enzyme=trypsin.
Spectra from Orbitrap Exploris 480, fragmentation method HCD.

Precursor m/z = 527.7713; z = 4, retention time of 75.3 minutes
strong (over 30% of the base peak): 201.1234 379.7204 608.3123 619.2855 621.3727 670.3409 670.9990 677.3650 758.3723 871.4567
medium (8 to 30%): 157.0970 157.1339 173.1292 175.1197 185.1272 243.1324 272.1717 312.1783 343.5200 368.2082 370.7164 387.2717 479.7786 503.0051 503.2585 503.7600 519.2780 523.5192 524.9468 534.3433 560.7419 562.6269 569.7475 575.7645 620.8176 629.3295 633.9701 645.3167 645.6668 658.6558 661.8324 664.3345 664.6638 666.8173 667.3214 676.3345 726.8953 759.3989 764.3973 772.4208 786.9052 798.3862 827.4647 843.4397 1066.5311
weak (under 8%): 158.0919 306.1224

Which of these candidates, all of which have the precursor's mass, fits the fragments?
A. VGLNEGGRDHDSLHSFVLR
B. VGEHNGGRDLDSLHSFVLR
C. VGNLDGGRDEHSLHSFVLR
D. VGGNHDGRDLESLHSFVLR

The peptide is VGEHNGGRDLDSLHSFVLR (B). How many b and y ions match? 11 for A, 14 for B, 11 for C and 11 for D.

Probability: 0.99
Peak identities:
157.0970 → b2
158.0919 → y1-NH3
173.1292 → internal SL-CO
175.1197 → y1
201.1234 → internal SL
370.7164 → y6-H2O^2+
379.7204 → y6^2+
387.2717 → y3
479.7786 → y8^2+
503.0051 → y18^4+
503.2585 → y18^4+ isotope
523.5192 → p-NH3^4+
534.3433 → y4
562.6269 → y15^3+
575.7645 → b11^2+
608.3123 → y16^3+
619.2855 → b12^2+
621.3727 → y5
645.3167 → b18^3+
666.8173 → b13-H2O^2+
667.3214 → b13-NH3^2+
670.3409 → y18^3+
843.4397 → y15^2+